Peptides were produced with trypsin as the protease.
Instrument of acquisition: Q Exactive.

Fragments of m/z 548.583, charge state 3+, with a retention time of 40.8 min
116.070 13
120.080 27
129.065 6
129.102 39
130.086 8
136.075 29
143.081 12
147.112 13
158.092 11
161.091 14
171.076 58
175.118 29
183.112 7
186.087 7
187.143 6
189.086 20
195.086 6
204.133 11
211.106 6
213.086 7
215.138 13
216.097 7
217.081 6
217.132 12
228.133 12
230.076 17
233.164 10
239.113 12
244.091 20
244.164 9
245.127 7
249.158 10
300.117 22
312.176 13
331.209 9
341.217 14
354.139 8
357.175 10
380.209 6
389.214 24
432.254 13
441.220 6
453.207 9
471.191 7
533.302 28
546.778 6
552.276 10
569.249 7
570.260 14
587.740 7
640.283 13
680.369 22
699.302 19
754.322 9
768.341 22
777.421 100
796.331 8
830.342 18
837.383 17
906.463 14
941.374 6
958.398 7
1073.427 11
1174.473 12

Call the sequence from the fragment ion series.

With a charge of 3+, the precursor at m/z 548.583 amounts to 1642.727 Da as a neutral molecule.

Here is the y series, read from the C-terminus and starting from water plus a proton (19.018):
y1 175.118: +156.100 = R
y2 312.176: +137.058 = H
y3 441.220: +129.044 = E
y4 570.260: +129.040 = E
y5 699.302: +129.042 = E
y6 830.342: +131.040 = M
y7 958.398: +128.056 = Q
y8 1073.427: +115.029 = D
y9 1174.473: +101.046 = T
From the final y ion to the full peptide (MH+): 469.26 = an unassigned stretch

b ions, from the N-terminus, starting at a proton (1.007):
b2 228.133: +227.126 = a gap that fits A + R, or L/I + N, or Q + V (order open)
b3 357.175: +129.042 = E

The complement of y 1174.473 lies 113.09 from b 357.175: L/I

These singly charged ions give only part of the sequence: {227.126}ELTDQMEEEHR. Mass does not tell L from I, so L stands for either.

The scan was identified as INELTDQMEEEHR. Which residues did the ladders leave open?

IN accounts for the 227.126 gap (calc. 227.127).
The peptide's calculated mass is 1642.726 Da.

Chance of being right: 99%
Peak annotations: {"y1+": 175.12, "y5+": 699.30, "y6+": 830.34, "y4+": 570.26, "y2+": 312.18, "y9+": 1174.47, "b2+": 228.13, "y1-NH3+": 158.09, "y8+": 1073.43, "b3+": 357.18, "y7+": 958.40, "y7-NH3++": 471.19, "y9++": 587.74, "y7-NH3+": 941.37, "y3+": 441.22, "b2-NH3+": 211.11}
Looks chimeric with: DGGVQAC[+57.0215]FSR, charge 2, m/z 548.74; its peaks: b3+ 230.08, y4+ 569.25, y5+ 640.28, y6+ 768.34